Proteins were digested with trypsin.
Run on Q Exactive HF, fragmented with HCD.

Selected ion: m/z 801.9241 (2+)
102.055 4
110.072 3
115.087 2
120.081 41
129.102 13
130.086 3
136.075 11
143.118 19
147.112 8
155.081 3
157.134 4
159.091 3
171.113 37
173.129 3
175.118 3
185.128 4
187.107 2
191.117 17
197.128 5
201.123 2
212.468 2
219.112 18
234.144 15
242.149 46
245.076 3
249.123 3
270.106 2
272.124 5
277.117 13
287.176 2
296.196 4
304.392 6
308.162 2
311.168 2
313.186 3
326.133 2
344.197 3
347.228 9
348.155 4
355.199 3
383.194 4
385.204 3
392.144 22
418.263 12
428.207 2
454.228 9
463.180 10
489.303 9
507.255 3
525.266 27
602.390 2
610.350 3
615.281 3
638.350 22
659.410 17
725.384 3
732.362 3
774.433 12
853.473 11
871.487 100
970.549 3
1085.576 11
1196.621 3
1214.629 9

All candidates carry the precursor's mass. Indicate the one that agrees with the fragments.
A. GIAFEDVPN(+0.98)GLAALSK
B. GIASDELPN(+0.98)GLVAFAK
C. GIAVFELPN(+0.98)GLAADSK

Best fit: A
The counts of b and y ions that match are 15 for A, 3 for B and 4 for C.

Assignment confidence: 0.99
Peaks accounted for:
Imm-E	102.055
Imm-F	120.081
y1-H2O	129.102
y1-NH3	130.086
a2	143.118
y1	147.112
IA-CO internal	157.134
b2	171.113
LS-CO internal	173.129
IA internal	185.128
AF-CO internal	191.117
VP internal	197.128
LS internal	201.123
AF internal	219.112
y2	234.144
b3	242.149
ED internal	245.076
FE-CO internal	249.123
PN(+0.98)G internal	270.106
FE internal	277.117
GLAA internal	313.186
y3	347.228
AFE internal	348.155
PN(+0.98)GL internal	383.194
FED internal	392.144
y4	418.263
PN(+0.98)GLA internal	454.228
AFED internal	463.180
y5	489.303
PN(+0.98)GLAA internal	525.266
y6	602.390
b6-H2O	615.281
y7	659.410
b7	732.362
y8	774.433
y9-H2O	853.473
y9	871.487
y10	970.549
y11	1085.576
y12-H2O	1196.621
y12	1214.629